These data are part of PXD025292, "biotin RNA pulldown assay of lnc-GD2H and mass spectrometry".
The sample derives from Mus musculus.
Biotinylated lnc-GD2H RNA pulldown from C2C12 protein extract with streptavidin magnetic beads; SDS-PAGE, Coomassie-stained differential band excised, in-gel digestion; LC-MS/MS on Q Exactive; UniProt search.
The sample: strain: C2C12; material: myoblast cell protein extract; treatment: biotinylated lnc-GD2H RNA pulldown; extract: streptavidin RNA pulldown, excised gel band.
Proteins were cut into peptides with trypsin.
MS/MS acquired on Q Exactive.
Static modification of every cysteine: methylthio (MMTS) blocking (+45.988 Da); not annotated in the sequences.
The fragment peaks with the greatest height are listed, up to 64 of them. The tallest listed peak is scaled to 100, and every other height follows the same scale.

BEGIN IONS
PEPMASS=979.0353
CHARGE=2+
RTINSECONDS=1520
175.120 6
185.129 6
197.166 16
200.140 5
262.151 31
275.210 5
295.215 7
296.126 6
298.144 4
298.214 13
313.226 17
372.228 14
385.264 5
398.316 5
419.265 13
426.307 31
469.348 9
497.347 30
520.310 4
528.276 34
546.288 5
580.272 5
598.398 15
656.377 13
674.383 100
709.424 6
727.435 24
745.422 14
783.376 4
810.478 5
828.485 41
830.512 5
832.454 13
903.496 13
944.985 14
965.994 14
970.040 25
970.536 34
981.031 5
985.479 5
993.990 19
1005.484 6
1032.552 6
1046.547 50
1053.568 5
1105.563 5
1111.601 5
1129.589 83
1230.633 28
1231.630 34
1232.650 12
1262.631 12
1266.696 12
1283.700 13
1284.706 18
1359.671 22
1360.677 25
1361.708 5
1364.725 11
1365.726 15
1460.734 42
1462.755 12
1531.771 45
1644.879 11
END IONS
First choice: KALLATETPEASAPGTSGKK
ID confidence: 99%
Mods: none
Chemical formula: C84H145N23O30
Error: +1.7 ppm
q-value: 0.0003
Taxon: Mus musculus
Order not shown by the fragments: K1-A2, P14-G15, S17-G18
Explained peaks:
185.129	internal AL
200.140	b2
275.210	y2
295.215	b3-H2O
298.214	internal ALL
313.226	b3
398.316	a4
419.265	y4
426.307	b4
497.347	b5
520.310	y5
528.276	internal PGTSGK
598.398	b6
656.377	y7-H2O
674.383	y7
709.424	b7-H2O
727.435	b7
745.422	y8
810.478	b8-H2O
828.485	b8
832.454	y9
903.496	y10
970.040	prec-H2O(2+)
970.536	prec-NH3(2+)
1032.552	y11
1129.589	y12
1230.633	y13
1231.630	y13 M+1
1283.700	b13
1284.706	b13 M+1
1359.671	y14
1360.677	y14 M+1
1460.734	y15
1531.771	y16